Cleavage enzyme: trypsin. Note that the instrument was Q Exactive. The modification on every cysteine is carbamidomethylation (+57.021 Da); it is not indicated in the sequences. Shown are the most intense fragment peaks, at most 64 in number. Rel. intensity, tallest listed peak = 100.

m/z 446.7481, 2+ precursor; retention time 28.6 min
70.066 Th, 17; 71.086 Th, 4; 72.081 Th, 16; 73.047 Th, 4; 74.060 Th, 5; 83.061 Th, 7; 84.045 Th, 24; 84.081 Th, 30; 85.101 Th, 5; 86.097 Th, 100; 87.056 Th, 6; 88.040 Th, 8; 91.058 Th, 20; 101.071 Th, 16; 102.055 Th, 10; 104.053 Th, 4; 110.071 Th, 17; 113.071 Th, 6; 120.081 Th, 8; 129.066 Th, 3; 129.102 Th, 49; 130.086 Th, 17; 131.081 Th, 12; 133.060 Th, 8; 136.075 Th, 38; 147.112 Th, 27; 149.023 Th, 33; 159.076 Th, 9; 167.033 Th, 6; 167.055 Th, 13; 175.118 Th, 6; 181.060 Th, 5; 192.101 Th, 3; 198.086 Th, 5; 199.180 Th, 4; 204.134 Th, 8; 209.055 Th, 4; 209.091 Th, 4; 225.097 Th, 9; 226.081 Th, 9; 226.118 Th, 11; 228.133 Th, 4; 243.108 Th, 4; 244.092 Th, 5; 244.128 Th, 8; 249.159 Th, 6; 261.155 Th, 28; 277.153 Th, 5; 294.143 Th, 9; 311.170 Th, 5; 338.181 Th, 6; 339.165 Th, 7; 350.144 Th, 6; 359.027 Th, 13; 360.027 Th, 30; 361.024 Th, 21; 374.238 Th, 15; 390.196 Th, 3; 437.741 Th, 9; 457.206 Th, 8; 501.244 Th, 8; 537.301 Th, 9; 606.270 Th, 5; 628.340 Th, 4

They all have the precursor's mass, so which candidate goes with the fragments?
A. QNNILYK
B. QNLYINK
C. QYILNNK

Answer: B

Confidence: almost certain, 99%
Annotated peaks:
84.045	immonium Q-17
84.081	immonium K-17
86.097	immonium L/I
87.056	immonium N
101.071	a1
129.102	y1-18
130.086	y1-17
136.075	immonium Y
147.112	y1
225.097	b2-18
226.081	b2-17
243.108	b2
244.128	y2-17
261.155	y2
338.181	b3-18
339.165	b3-17
374.238	y3
437.741	precursor-18^2
501.244	b4-18
537.301	y4